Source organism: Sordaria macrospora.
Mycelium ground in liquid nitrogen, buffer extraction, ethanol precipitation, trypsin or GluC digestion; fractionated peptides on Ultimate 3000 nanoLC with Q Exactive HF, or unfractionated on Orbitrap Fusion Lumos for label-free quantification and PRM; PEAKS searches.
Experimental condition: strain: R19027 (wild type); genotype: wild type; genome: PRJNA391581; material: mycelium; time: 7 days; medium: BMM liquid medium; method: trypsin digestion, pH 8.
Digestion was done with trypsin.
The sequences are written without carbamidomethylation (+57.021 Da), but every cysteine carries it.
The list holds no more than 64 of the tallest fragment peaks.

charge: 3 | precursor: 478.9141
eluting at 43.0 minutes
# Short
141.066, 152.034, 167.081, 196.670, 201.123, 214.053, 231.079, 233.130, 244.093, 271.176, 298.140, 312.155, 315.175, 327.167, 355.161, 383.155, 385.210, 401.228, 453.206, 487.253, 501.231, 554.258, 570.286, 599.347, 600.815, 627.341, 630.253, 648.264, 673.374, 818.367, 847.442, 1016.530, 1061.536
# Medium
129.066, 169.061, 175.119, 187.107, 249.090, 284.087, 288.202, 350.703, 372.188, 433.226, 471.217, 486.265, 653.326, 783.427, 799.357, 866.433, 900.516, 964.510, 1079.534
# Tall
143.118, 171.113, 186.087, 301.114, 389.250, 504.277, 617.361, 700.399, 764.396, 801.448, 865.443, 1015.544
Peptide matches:
1. AVGQDVTM(ox)IDTLR, probability 0.99
Mods: oxidation on M8 | Formula: C59H103N17O22S | Calculated monoisotopic mass: 1433.7184 Da | Precursor error: +1.4 ppm | Intensity explained: 82% | Bonds covered: 10 of 12 | Measured neutral mass: 1433.720 Da
Peak identities:
- y1, 175.119
- y2, 288.202
- y3, 389.250
- y4, 504.277
- y5, 617.361
- y6, 764.396
- y7, 865.443
- y7++, 433.226
- y8, 964.510
- y9, 1079.534
- b2, 171.113
- b5, 471.217
- b6, 570.286
- b8, 818.367
- y2-NH3, 271.176
- y4-H2O, 486.265
- y4-NH3, 487.253
- y5-H2O, 599.347
- y6-CH4SO, 700.399
- y7-CH4SO, 801.448
- y7-CH4SO++, 401.228
- y8-CH4SO, 900.516
- y9-CH4SO, 1015.544
- y9-H2O, 1061.536
- b5-H2O, 453.206
- b7-H2O, 653.326
- a2, 143.118
- int GQ, 186.087
- int VT, 201.123
- int TM(ox)-H2O, 231.079
- int QD, 244.093
- int TM(ox), 249.090
- int GQD, 301.114